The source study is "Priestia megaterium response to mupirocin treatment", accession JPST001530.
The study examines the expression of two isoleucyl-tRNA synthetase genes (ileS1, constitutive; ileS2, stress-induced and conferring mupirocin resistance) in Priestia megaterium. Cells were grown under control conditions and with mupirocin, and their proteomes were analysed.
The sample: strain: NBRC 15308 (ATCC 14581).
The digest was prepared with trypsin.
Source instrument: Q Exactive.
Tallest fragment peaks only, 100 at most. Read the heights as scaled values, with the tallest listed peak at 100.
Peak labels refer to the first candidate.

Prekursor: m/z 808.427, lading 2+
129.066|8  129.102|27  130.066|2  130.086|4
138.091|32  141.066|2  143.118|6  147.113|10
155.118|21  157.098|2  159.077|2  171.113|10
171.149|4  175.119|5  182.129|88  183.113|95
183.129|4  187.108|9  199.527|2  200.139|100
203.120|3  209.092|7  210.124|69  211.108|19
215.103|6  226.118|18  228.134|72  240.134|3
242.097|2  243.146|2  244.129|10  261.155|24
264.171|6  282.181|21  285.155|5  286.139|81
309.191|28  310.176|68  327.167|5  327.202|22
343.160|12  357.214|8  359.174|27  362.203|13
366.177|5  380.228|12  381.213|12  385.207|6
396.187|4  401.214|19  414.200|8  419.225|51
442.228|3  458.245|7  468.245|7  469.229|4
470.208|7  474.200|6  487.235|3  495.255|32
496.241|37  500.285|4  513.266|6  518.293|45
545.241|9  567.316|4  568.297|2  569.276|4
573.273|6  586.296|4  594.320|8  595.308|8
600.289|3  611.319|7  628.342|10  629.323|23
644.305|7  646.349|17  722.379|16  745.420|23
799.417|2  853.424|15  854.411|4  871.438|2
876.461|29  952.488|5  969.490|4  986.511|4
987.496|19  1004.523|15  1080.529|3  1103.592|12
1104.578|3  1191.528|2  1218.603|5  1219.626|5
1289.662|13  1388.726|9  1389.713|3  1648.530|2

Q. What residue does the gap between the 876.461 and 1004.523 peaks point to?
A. Observed difference: 128.062. Matching residue: glutamine (Q). Residue mass: 128.059.

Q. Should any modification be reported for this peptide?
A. No modifications to list.

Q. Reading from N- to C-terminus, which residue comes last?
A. Lysine [K].

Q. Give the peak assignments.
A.
129.102  y1-H2O
130.086  y1-NH3
141.066  int GT-H2O
143.118  int VA-CO
147.113  y1
157.098  int VG
159.077  int GT
171.113  int VA
187.108  int DV-CO
200.139  a2
210.124  b2-H2O
211.108  b2-NH3
215.103  int DV
228.134  b2
243.146  y2-H2O
244.129  y2-NH3
261.155  y2
285.155  int QVG
286.139  int VAD
309.191  b3-H2O
310.176  b3-NH3
327.202  b3
343.160  int DVQ
359.174  int VQM
362.203  y3
380.228  b4-H2O
381.213  b4-NH3
385.207  int VVAD
401.214  y4-H2O
414.200  int ADVQ
419.225  y4
458.245  int VQMV
474.200  int DVQM
487.235  int QMVQ
495.255  b5-H2O
496.241  b5-NH3
500.285  y5-H2O
513.266  b5
518.293  y5
594.320  b6-H2O
595.308  b6-NH3
628.342  y6-H2O
629.323  y6-NH3
646.349  y6
722.379  b7-H2O
745.420  y7
799.417  p-H2O++
853.424  b8-H2O
854.411  b8-NH3
871.438  b8
876.461  y8
952.488  b9-H2O
986.511  y9-H2O
987.496  y9-NH3
1004.523  y9
1103.592  y10
1289.662  y12
1388.726  y13

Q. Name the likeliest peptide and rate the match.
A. QVVADVQMVQVGTNK (confidence 99%)

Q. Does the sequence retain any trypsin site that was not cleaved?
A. No missed cleavages.

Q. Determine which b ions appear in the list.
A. b2, b3, b5 and b8.

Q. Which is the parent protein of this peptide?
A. Cobalt-precorrin-8 methylmutase (cbiC, O87692), residues 77 to 91 (other genes whose proteins hold it: 3).

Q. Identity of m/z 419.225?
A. The peak at m/z 419.225 is y4: the last 4 residues (GTNK), charge 1+.